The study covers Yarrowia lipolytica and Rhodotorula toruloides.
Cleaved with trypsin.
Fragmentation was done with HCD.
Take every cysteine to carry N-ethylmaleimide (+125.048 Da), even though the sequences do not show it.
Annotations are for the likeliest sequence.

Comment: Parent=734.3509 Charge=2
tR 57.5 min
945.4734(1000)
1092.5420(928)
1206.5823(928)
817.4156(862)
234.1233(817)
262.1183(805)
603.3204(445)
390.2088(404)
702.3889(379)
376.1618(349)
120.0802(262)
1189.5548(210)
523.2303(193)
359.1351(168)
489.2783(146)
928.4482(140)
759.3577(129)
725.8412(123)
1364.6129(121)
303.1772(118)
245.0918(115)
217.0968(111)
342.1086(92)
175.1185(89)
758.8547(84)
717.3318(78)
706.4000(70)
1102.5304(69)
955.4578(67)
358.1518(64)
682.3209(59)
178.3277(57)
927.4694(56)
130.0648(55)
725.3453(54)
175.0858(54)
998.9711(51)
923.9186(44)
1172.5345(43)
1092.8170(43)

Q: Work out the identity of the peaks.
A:
imm F: 120.0802
y1: 175.1185
a2: 234.1233
b2-17: 245.0918
b2: 262.1183
y3: 303.1772
b3-18: 358.1518
b3-17: 359.1351
b3: 376.1618
y4: 390.2088
y5: 489.2783
b4: 523.2303
y6: 603.3204
y7: 702.3889
prec-18^2+: 725.3453
prec-17^2+: 725.8412
y8: 817.4156
y9-18: 927.4694
y9-17: 928.4482
y9: 945.4734
y10: 1092.5420
y11-17: 1189.5548
y11: 1206.5823

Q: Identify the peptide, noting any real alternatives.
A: NFNFQDVNVSGAR
Estimated confidence: 0.99
Next best: none

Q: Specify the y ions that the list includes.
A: y1, y3, y4, y5, y6, y7, y8, y9, y10 and y11.

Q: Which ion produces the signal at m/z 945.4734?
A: At m/z 945.4734: y9, corresponding to the last 9 residues (QDVNVSGAR), charge 1+.